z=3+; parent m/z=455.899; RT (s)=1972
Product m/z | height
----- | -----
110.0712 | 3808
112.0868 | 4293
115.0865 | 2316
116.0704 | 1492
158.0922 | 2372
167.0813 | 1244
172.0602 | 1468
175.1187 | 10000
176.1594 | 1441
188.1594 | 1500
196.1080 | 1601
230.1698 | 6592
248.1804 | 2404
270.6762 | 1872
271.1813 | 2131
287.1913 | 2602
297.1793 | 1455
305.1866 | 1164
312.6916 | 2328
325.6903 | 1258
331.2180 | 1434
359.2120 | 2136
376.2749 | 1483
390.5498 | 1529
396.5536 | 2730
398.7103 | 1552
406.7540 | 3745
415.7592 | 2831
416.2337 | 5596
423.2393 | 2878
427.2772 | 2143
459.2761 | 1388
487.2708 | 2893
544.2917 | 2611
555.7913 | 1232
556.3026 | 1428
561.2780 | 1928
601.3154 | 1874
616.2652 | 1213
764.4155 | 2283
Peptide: [TMT6plex]-EGAGGGS[Phospho]PLRR
Confidence: confident
Monoisotopic mass: 1364.6765 Da
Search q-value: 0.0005
From protein: Nck-associated protein 5-like (NCKAP5L, Q9HCH0)
Position in protein: 942-952
Protein's organism: Homo sapiens
Neutral mass: 1364.675 Da
Fragment ions: imm R-17 (112.0868) | y1-17 (158.0922) | y1 (175.1187) | cleaved tag (230.1698) | y4^2+ (271.1813) | y2 (331.2180) | b1 (359.2120) | b2 (416.2337) | p-98^3+ (423.2393) | y3-17 (427.2772) | a3 (459.2761) | b3 (487.2708) | b4 (544.2917) | b5 (601.3154)

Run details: The biological source of the sample is Homo sapiens. Recorded for this sample: strain: KKU-213; material: biliary tract cancer cells; extract: IMAC phosphopeptide enrichment. The enzyme used for digestion was trypsin. Instrument for these spectra: Q Exactive.